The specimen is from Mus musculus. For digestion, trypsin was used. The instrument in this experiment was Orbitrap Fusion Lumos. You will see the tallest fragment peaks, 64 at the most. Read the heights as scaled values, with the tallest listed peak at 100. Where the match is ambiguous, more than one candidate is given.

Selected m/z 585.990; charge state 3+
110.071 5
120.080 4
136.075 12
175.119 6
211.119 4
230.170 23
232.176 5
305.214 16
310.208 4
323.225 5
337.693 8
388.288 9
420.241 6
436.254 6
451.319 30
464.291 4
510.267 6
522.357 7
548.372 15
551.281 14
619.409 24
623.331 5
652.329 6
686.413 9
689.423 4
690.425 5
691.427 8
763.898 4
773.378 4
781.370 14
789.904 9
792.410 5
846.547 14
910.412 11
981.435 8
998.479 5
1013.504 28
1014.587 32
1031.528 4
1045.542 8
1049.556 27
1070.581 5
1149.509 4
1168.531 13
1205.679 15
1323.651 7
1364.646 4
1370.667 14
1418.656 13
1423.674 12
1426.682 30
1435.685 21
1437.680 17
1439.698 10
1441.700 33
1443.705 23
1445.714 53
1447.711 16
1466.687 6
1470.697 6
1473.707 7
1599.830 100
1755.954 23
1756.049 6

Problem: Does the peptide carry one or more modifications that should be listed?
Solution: Yes. What should be reported: a TMTpro tag on the N-terminus and a TMTpro tag on K10.

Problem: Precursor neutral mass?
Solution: Mass (neutral) 1754.948 Da, computed as (m/z − 1.00728) × 3.

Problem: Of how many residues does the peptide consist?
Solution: 10 residues long.

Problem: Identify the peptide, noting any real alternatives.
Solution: (tmtpro)-MDTEEARPAK(tmtpro)
How sure: 99%

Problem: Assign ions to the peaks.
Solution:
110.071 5 n/a
120.080 4 n/a
136.075 12 n/a
175.119 6 n/a
211.119 4 n/a
230.170 23 n/a
232.176 5 n/a
305.214 16 cleaved tag
310.208 4 y3++
323.225 5 n/a
337.693 8 n/a
388.288 9 n/a
420.241 6 n/a
436.254 6 b1
451.319 30 y1
464.291 4 n/a
510.267 6 n/a
522.357 7 y2
548.372 15 n/a
551.281 14 b2
619.409 24 y3
623.331 5 n/a
652.329 6 b3
686.413 9 n/a
689.423 4 n/a
690.425 5 n/a
691.427 8 n/a
763.898 4 n/a
773.378 4 n/a
781.370 14 b4
789.904 9 n/a
792.410 5 n/a
846.547 14 y5
910.412 11 b5
981.435 8 n/a
998.479 5 n/a
1013.504 28 n/a
1014.587 32 n/a
1031.528 4 n/a
1045.542 8 n/a
1049.556 27 n/a
1070.581 5 n/a
1149.509 4 n/a
1168.531 13 n/a
1205.679 15 y8
1323.651 7 n/a
1364.646 4 n/a
1370.667 14 n/a
1418.656 13 n/a
1423.674 12 n/a
1426.682 30 n/a
1435.685 21 n/a
1437.680 17 n/a
1439.698 10 n/a
1441.700 33 n/a
1443.705 23 n/a
1445.714 53 n/a
1447.711 16 n/a
1466.687 6 n/a
1470.697 6 n/a
1473.707 7 n/a
1599.830 100 n/a
1755.954 23 prec
1756.049 6 n/a

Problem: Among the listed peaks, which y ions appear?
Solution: y1, y2, y3, y5 and y8.

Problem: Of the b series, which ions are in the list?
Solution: b1, b2, b3, b4 and b5.